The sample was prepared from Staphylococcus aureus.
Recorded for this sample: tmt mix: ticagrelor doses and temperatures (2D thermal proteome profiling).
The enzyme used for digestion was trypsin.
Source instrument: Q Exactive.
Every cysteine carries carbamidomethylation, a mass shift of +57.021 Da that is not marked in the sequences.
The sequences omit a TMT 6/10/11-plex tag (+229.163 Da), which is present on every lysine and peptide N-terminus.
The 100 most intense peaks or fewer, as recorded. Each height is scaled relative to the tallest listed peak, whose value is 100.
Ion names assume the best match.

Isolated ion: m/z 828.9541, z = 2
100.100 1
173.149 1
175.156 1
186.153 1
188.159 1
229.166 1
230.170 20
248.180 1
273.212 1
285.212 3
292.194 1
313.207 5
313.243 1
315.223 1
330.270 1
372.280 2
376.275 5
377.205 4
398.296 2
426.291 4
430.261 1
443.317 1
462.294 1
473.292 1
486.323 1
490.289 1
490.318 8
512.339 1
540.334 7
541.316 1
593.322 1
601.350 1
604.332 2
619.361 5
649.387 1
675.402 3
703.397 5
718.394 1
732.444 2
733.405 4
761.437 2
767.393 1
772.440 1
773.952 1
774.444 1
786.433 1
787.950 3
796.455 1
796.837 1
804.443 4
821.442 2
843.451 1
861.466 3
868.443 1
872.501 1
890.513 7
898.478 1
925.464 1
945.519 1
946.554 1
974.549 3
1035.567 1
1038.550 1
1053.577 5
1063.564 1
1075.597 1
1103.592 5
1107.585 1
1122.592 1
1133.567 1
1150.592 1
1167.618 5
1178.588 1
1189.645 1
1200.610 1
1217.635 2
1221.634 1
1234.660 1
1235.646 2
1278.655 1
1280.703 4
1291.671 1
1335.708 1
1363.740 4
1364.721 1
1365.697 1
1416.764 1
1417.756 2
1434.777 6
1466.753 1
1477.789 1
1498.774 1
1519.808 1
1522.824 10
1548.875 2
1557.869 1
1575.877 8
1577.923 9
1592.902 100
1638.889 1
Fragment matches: y1 +K at 376.28; y2 +N at 490.32; y3 +E at 619.36; y4 +L at 732.44; y6 +TG at 890.51; y7 +Y at 1053.58; y8 +N at 1167.62; y9 +L at 1280.70; b1 +M(ox) at 377.21; b2 +L at 490.29; b3 +N at 604.33; b4 +Y at 767.39; b5 +T at 868.44; b6 +G at 925.46; b7 +L at 1038.55; y2-NH3 at 473.29; y3-H2O at 601.35; y5-NH3 at 772.44; y6-H2O at 872.50; y7-H2O at 1035.57; y8-NH3 at 1150.59; b2-CH4SO at 426.29; b3-CH4SO at 540.33; b4-CH4SO at 703.40; b5-CH4SO at 804.44; b6-CH4SO at 861.47; b7-CH4SO at 974.55; b8-CH4SO at 1103.59; b9-CH4SO at 1217.64; a2 at 462.29; intact tag at 230.17
Leading candidate: M(ox)LNYTGLENK
Assignment confidence: 99%
Not ruled out: none
Mods: oxidation on M1; Calculated monoisotopic mass: 1655.8958 Da; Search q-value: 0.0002; Observed mass: 1655.894 Da; Order not shown by the fragments: none